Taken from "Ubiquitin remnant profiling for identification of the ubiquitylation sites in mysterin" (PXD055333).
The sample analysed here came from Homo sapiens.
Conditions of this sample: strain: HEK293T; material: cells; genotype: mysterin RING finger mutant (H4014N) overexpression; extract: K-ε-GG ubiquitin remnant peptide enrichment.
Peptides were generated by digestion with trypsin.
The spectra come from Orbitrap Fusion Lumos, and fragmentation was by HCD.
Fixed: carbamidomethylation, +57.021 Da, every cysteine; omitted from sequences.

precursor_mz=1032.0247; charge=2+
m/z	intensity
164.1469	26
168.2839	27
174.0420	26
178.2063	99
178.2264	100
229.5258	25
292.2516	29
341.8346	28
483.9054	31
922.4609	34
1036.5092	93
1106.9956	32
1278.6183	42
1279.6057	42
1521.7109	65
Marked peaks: y(7) at 922.4609 | y(8) +N at 1036.5092 | y(9) +K[+114.0429] at 1278.6183 | y(11) +DQ at 1521.7109
Leading candidate: ITDVLDQK[+114.0429]NYVEELNR (prob. 90%)
Error: +0.8 ppm
Share of listed intensity explained: 34%
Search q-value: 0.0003
Protein match: RUN and FYVE domain-containing protein 1 (RUFY1, Q96T51)
Location: 301-316
Species: Homo sapiens
Precursor neutral mass: 2062.035 Da